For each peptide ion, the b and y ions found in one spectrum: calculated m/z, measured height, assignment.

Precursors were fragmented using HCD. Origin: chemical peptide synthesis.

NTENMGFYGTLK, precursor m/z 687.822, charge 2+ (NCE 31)
147.113 [0.29] <y(1)>
216.098 [0.41] <b(2)>
260.197 [0.20] <y(2)>
345.140 [0.09] <b(3)>
361.245 [0.06] <y(3)>
418.266 [0.28] <y(4)>
459.183 [0.08] <b(4)>
581.329 [0.35] <y(5)>
728.398 [0.09] <y(6)>
785.419 [1.00] <y(7)>
916.460 [0.39] <y(8)>
1030.503 [0.70] <y(9)>
1159.545 [0.37] <y(10)>

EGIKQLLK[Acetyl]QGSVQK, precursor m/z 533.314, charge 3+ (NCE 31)
147.113 [0.19] <y(1)>
187.071 [0.04] <b(2)>
275.171 [0.18] <y(2)>
300.155 [0.03] <b(3)>
323.680 [0.02] <y(6)²⁺>
374.240 [0.09] <y(3)>
408.732 [0.23] <y(7)²⁺>
428.250 [0.02] <b(4)>
461.272 [0.16] <y(4)>
465.274 [0.07] <y(8)²⁺>
518.293 [1.00] <y(5)>
521.816 [0.02] <y(9)²⁺>
556.309 [0.10] <b(5)>
646.352 [0.80] <y(6)>
649.893 [0.19] <y(11)²⁺>
669.393 [0.35] <b(6)>
734.946 [0.03] <y(13)²⁺>
782.477 [0.41] <b(7)>
816.457 [0.75] <y(7)>
929.541 [0.12] <y(8)>
952.583 [0.04] <b(8)>
1170.684 [0.02] <y(10)>

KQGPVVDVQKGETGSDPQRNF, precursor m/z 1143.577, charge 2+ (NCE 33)
257.161 [0.03] <b(2)>
314.182 [0.02] <b(3)>
436.230 [0.02] <y(3)>
510.303 [0.04] <b(5)>
609.372 [0.06] <b(6)>
661.342 [1.00] <y(5)>
724.399 [0.14] <b(7)>
776.369 [0.01] <y(6)>
823.467 [0.05] <b(8)>
888.929 [0.01] <y(16)²⁺>
920.422 [0.03] <y(8)>
951.526 [0.03] <b(9)>
986.990 [0.03] <y(18)²⁺>
1015.500 [0.15] <y(19)²⁺>
1021.470 [0.04] <y(9)>
1061.038 [0.02] <b(20)²⁺>
1150.512 [0.01] <y(10)>
1207.534 [0.08] <y(11)>
1265.685 [0.01] <b(12)>
1335.629 [0.03] <y(12)>
1463.687 [0.01] <y(13)>
1562.756 [0.01] <y(14)>
1625.813 [0.02] <b(16)>

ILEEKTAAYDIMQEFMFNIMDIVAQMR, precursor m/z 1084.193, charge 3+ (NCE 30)
175.119 [0.16] <y(1)>
227.175 [0.17] <b(2)>
306.159 [0.23] <y(2)>
356.218 [0.06] <b(3)>
434.218 [0.28] <y(3)>
485.261 [0.07] <b(4)>
505.255 [0.70] <y(4)>
567.787 [0.15] <b(10)²⁺>
604.324 [0.47] <y(5)>
613.356 [0.05] <b(5)>
624.330 [0.10] <b(11)²⁺>
689.850 [0.03] <b(12)²⁺>
714.403 [0.09] <b(6)>
717.408 [0.35] <y(6)>
753.879 [0.07] <b(13)²⁺>
785.440 [0.13] <b(7)>
818.400 [0.22] <b(14)²⁺>
832.435 [0.45] <y(7)>
856.477 [0.17] <b(8)>
891.935 [0.03] <b(15)²⁺>
963.475 [1.00] <y(8)>
1019.541 [0.18] <b(9)>
1076.559 [0.30] <y(9)>
1134.568 [0.29] <b(10)>
1144.552 [0.03] <b(19)²⁺>
1190.602 [0.44] <y(10)>
1247.652 [0.20] <b(11)>
1337.670 [0.39] <y(11)>
1378.692 [0.12] <b(12)>
1468.711 [0.16] <y(12)>
1506.751 [0.03] <b(13)>
1615.779 [0.06] <y(13)>
1635.793 [0.03] <b(14)>
1744.822 [0.02] <y(14)>

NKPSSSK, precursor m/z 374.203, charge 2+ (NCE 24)
147.113 [0.04] <y(1)>
234.145 [0.02] <y(2)>
243.145 [0.07] <b(2)>
253.134 [0.02] <y(5)²⁺>
317.182 [0.07] <y(6)²⁺>
321.177 [0.03] <y(3)>
408.209 [0.03] <y(4)>
505.262 [1.00] <y(5)>
601.294 [0.01] <b(6)>
633.357 [0.03] <y(6)>